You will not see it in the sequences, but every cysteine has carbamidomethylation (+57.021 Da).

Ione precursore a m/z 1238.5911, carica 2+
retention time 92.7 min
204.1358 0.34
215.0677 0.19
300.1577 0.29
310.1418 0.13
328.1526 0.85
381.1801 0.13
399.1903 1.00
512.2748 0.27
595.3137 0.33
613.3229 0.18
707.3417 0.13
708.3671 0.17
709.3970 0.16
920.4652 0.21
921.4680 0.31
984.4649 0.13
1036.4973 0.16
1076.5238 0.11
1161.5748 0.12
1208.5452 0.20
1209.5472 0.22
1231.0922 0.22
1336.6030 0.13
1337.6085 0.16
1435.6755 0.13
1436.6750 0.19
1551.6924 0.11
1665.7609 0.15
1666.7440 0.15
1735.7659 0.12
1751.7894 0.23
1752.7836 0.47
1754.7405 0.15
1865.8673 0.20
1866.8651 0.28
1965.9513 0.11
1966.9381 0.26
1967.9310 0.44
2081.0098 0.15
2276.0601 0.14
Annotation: 204.1358 (y2); 707.3417 (y7); 920.4652 (y9); 215.0677 (b2); 328.1526 (b3); 399.1903 (b4); 512.2748 (b5); 613.3229 (b6); 310.1418 (b3-H2O); 381.1801 (b4-H2O); 595.3137 (b6-H2O); 300.1577 (a3)
Proposed peptides: {"[+42.0106]-DGLALTLSNDVQGDDGRPAYGDGK": "low"}

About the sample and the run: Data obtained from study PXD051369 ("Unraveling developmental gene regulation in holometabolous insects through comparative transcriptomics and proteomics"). The sample was prepared from Bombyx mori. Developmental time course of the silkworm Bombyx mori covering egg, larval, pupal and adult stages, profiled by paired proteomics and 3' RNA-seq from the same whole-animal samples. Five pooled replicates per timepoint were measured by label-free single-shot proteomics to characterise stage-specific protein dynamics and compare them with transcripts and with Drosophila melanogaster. Sample details: material: whole animal; time: egg, freshly laid (white); stage: egg. Proteins were cut into peptides with trypsin. The fragmentation method was HCD, and the measurements were made on Orbitrap Exploris 480.